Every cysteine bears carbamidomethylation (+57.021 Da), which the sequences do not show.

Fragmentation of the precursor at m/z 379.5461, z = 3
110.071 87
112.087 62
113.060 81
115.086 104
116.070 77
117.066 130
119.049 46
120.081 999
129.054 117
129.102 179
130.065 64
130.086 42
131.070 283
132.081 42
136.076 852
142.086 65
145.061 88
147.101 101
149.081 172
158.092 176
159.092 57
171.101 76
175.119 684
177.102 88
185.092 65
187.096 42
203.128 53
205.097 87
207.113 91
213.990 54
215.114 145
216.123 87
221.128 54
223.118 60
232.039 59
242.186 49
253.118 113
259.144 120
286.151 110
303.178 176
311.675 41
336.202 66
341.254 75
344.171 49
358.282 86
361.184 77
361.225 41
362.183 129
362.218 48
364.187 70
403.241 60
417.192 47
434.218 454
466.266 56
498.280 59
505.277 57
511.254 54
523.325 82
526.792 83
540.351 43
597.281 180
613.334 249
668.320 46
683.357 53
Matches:
1. KLVQAYMQR: 99%
Formula: C50H85N15O13S | Calculated monoisotopic mass: 1135.6172 Da | Intensity explained: 37% | Bond coverage: 7 of 8 | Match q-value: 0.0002 | Protein: Vitellogenin-1 (Yp1, P02843) | Species: Drosophila melanogaster
What each peak is: y1 (175.119), y2 (303.178), y3 (434.218), y4 (597.281), y5 (668.320), b2 (242.186), b3 (341.254), b5 (540.351), y1-NH3 (158.092), y2-NH3 (286.151), y3-NH3 (417.192), b5-NH3 (523.325), R-NH3 immonium (112.087), Y immonium (136.076)

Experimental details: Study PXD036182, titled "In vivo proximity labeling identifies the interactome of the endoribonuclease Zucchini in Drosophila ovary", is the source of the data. Sample from Drosophila melanogaster. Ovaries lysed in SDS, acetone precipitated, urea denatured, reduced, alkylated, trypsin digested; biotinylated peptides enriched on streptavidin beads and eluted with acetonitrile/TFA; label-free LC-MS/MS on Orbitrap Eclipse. Sample details: material: ovary; extract: streptavidin-enriched biotinylated peptides. The enzyme used for digestion was trypsin. The spectra come from Orbitrap Eclipse, and fragmentation was by HCD.